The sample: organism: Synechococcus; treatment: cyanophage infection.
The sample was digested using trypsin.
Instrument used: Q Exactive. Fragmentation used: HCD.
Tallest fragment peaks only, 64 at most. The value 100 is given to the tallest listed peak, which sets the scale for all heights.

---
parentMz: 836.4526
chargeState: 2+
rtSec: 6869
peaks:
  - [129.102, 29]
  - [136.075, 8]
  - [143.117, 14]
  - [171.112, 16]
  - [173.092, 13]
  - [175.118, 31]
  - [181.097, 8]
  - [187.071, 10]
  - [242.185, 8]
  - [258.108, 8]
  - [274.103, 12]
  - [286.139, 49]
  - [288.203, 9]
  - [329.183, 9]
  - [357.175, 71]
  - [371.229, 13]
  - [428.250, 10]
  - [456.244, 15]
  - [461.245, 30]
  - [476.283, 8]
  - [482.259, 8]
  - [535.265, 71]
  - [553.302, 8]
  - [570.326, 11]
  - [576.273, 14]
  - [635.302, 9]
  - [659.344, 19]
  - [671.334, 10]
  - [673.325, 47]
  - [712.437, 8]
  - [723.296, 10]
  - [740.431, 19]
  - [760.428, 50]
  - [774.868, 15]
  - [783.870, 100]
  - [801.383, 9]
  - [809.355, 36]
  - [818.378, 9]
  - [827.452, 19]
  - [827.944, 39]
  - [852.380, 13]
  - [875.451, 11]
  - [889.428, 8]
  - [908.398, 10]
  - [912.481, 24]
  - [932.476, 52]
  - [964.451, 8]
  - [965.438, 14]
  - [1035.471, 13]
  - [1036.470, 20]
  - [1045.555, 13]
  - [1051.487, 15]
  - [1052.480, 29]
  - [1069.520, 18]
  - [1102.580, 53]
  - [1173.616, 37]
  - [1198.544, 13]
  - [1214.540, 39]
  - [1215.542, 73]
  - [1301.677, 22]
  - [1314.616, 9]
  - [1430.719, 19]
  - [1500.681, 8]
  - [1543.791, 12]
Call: KLEQAGLGDGGGITTVR (confidence 0.99)
Mods: none | Mass error: -2.7 ppm | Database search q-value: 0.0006 | Neutral mass: 1670.891 Da | Order not shown by the fragments: G10-I13, T14-V16
Marked peaks:
m/z 1102.580: y12
m/z 932.476: y10
m/z 760.428: y8
m/z 286.139: int LGD
m/z 827.944: prec-NH3++
m/z 1173.616: y13
m/z 175.118: y1
m/z 912.481: b9
m/z 1301.677: y14
m/z 1430.719: y15
m/z 827.452: prec-H2O++
m/z 740.431: b7
m/z 371.229: b3
m/z 1045.555: y11
m/z 1543.791: y16
m/z 570.326: b5
m/z 875.451: y9
m/z 329.183: int GGIT
m/z 242.185: b2
m/z 476.283: y4
m/z 553.302: b5-NH3
m/z 712.437: a7
m/z 482.259: b4-NH3